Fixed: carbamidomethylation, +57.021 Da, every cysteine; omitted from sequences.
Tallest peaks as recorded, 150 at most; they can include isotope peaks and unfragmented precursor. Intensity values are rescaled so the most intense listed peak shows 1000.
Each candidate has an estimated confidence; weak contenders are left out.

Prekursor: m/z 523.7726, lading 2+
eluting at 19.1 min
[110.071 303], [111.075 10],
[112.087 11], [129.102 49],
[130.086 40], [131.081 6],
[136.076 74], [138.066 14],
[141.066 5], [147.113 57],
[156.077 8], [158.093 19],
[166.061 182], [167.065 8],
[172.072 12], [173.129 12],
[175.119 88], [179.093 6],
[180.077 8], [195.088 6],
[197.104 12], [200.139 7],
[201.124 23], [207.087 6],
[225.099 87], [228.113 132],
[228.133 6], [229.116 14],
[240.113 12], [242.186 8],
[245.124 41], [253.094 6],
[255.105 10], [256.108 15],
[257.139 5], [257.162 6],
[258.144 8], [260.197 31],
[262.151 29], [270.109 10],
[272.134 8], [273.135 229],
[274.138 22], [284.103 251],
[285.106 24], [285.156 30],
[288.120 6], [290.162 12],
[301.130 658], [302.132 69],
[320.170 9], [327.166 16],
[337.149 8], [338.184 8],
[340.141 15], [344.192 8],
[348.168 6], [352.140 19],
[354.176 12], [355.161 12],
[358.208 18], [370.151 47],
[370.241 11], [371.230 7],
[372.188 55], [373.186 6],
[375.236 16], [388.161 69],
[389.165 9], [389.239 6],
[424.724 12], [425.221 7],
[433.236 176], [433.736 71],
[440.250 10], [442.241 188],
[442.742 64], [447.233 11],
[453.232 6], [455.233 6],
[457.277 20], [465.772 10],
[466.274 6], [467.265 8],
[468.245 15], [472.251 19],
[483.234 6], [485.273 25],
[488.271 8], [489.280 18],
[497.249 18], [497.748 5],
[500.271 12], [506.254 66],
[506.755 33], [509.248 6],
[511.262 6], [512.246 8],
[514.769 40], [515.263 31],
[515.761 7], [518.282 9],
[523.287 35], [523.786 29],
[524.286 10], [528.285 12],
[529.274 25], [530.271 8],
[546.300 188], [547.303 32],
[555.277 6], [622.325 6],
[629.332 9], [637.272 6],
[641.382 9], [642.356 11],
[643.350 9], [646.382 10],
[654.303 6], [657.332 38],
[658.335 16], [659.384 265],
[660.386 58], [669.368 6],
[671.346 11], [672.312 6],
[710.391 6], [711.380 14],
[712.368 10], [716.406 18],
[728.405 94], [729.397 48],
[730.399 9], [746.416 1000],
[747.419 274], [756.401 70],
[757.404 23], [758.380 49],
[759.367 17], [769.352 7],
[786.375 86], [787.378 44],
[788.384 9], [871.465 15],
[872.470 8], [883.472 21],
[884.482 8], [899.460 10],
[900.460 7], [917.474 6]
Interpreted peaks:
175.119  y1 +R
262.151  y2 +S
375.236  y3 +I
489.280  y4 +N
546.300  y5 +G
659.384  y6 +L
746.416  y7 +S
883.472  y8 +H
442.241  y8²⁺
301.130  b2 +YH
388.161  b3 +S
672.312  b6 +LGN
158.093  y1-NH3
245.124  y2-NH3
358.208  y3-NH3
472.251  y4-NH3
528.285  y5-H2O
529.274  y5-NH3
642.356  y6-NH3
728.405  y7-H2O
433.236  y8-H2O²⁺
370.151  b3-H2O
483.234  b4-H2O
654.303  b6-H2O
273.135  a2
514.769  parent-H2O²⁺
515.263  parent-NH3²⁺
172.072  int(GN)
173.129  int(SL-CO)
197.104  int(HS-CO)
200.139  int(NI-CO)
201.124  int(SL)
207.087  int(HS-H2O)
225.099  int(HS)
228.133  int(NI)
258.144  int(SLG)
285.156  int(LGN)
320.170  int(HSL-H2O)
338.184  int(HSL)
372.188  int(SLGN)
110.071  H immonium
112.087  R-NH3 immonium
136.076  Y immonium
111.075  H immonium isotope
274.138  a2 isotope
302.132  b2 isotope
389.165  b3 isotope
433.736  y8-H2O²⁺ isotope
442.742  y8²⁺ isotope
515.761  parent-NH3²⁺ isotope
547.303  y5 isotope
660.386  y6 isotope
747.419  y7 isotope
884.482  y8 isotope
Sequence: YHSLGNISR
Chance of being right: 99%
PTMs: none
Formula: C45H71N15O14
Theoretical neutral mass: 1045.5305 Da
Precursor error: +0.1 ppm
Share of listed intensity explained: 69%
Bonds covered: 8 of 8
Precursor neutral mass: 1045.531 Da

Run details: Sample conditions: run type: standard. These are HCD spectra. Material: synthetic peptides.